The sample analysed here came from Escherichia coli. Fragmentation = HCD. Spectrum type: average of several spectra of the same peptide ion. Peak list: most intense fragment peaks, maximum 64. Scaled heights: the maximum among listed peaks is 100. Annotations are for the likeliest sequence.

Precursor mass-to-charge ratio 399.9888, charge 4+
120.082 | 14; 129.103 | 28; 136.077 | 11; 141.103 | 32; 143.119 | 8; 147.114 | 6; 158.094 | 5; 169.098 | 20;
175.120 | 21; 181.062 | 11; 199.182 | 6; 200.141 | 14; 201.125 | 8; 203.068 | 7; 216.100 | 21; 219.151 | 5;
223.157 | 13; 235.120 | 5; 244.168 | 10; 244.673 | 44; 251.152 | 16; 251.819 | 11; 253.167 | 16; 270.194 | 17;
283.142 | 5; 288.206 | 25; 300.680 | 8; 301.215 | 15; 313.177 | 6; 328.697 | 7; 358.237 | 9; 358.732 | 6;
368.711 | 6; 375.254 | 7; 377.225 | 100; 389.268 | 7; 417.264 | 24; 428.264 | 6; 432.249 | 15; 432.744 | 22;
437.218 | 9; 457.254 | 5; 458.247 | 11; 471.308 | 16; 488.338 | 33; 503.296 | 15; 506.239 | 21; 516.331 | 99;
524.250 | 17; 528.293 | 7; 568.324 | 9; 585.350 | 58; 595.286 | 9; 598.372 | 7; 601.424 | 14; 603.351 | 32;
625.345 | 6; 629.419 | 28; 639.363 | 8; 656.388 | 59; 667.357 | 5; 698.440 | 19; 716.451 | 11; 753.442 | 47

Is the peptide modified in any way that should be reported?
The answer is no.

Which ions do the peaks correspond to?
147.114  y1
244.168  y2
471.308  y4
585.350  y5
656.388  y6
328.697  y6^2
753.442  y7
377.225  y7^2
251.819  y7^3
270.194  b2
417.264  b3
516.331  b4
629.419  b5
716.451  b6
358.732  b6^2
129.103  y1-H2O
568.324  y5-NH3
639.363  y6-NH3
368.711  y7-NH3^2
432.744  y8-NH3^2
253.167  b2-NH3
698.440  b6-H2O
389.268  a3
488.338  a4
601.424  a5
141.103  internal PA-CO
169.098  internal PA
201.125  internal LS
216.100  internal SQ
283.142  internal PAN
120.082  F immonium

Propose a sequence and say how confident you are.
LRFVLSQPANARPK (firm)